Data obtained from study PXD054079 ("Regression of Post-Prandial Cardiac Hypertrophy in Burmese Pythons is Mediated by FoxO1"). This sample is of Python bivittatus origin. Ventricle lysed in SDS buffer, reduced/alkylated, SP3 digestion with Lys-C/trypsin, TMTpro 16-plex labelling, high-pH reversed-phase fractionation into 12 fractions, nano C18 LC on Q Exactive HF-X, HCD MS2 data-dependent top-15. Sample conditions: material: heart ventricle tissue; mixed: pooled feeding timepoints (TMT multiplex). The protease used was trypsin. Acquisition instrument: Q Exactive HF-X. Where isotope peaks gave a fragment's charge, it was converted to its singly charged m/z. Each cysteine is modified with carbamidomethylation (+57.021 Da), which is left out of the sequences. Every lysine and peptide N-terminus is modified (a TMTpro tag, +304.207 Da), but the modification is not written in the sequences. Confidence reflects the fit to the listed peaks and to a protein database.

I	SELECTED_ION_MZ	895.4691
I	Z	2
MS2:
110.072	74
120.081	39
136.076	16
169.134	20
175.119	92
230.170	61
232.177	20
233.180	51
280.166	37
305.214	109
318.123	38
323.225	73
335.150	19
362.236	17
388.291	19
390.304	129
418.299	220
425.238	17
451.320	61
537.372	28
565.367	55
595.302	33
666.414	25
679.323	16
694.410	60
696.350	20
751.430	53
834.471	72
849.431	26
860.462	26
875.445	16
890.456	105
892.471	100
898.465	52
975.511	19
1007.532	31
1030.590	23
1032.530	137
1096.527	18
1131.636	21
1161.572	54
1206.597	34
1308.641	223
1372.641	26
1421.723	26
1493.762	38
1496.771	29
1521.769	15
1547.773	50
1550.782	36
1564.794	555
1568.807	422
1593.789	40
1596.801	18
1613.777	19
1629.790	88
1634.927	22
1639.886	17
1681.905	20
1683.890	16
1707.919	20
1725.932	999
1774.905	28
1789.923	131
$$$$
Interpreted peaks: y1 +R (175.119), y2 +C (335.150), y4 +FI (595.302), y5 +T (696.350), y7 +PV (892.471), y9 +GM(+15.99) (1096.527), y11 +FE (1372.641), b1 +I (418.299), b2 +F (565.367), b3 +E (694.410), b4 +G (751.430), b5 +M(+15.99) (898.465), y2-NH3 (318.123), y5-NH3 (679.323), y7-NH3 (875.445), y8-CH4SO (975.511), y9-CH4SO (1032.530), y10-CH4SO (1161.572), y11-CH4SO (1308.641), b5-CH4SO (834.471), b7-CH4SO (1030.590), b8-CH4SO (1131.636), a1 (390.304), a2 (537.372), a3 (666.414), precursor (1789.923), F immonium (120.081), cleaved tag (305.214)
Ranked matches:
  IFEGM(+15.99)PVTFICR	99%
Chemical formula: C75[13C]7H129N17[15N]2O21S2
Precursor mass error: +0.5 ppm
Matched intensity: 37%
Cleavages seen: 9 of 11
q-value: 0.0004
Protein: Palladin (PALLD, A0A9F2WBI8)
Protein positions: 323-334
Neutral mass: 1788.924 Da
Order not shown by the fragments: P6-V7, F9-I10